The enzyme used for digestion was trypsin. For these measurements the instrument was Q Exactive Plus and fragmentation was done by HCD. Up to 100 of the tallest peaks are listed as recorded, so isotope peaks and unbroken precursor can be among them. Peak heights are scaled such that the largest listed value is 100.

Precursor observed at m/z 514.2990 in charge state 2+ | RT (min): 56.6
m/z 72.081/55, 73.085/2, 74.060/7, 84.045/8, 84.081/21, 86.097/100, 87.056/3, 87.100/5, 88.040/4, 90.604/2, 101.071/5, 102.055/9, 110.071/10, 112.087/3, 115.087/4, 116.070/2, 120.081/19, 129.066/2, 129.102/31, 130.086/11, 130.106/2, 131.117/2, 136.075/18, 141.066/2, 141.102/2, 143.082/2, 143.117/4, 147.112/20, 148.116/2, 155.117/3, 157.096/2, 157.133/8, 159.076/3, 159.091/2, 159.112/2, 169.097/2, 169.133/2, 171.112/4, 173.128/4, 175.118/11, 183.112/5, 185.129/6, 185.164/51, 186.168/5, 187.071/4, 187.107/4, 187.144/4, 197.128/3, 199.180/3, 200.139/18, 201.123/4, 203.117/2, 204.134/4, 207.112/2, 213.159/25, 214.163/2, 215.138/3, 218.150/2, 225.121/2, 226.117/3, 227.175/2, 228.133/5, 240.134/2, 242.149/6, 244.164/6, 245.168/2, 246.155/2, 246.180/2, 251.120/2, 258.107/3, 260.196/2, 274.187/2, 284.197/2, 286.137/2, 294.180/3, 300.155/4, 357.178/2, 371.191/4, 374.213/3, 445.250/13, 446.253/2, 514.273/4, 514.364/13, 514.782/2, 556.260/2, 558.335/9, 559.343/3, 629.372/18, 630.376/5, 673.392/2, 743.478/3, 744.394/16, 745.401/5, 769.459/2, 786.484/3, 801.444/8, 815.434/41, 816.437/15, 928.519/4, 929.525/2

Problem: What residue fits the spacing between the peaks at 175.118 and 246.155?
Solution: Observed difference: 71.037. Matching residue: alanine (A). Residue mass: 71.037.

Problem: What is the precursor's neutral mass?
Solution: 1026.583 Da [(m/z − 1.00728) × 2].

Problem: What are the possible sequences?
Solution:
  VLADALAQAR (0.99)

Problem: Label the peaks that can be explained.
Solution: {"72.081": "imm. V", "73.085": "imm. V 13C", "84.045": "imm. Q-NH3", "86.097": "imm. L/I", "87.100": "imm. L/I 13C", "88.040": "imm. D", "101.071": "imm. Q", "112.087": "imm. R-NH3", "157.133": "int(LA-CO)", "159.076": "int(AD-CO)", "175.118": "y1", "185.129": "int(LA)", "185.164": "a2", "186.168": "a2 13C", "187.071": "int(AD)", "213.159": "b2", "214.163": "b2 13C", "246.155": "y2", "258.107": "int(ADA)", "284.197": "b3", "300.155": "int(LAD)", "371.191": "int(LADA)", "374.213": "y3", "445.250": "y4", "446.253": "y4 13C", "558.335": "y5", "559.343": "y5 13C", "629.372": "y6", "630.376": "y6 13C", "744.394": "y7", "745.401": "y7 13C", "815.434": "y8", "816.437": "y8 13C", "928.519": "y9", "929.525": "y9 13C"}

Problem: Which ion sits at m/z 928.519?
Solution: m/z 928.519 is labelled y9, which refers to the last 9 residues (LADALAQAR), charge 1+.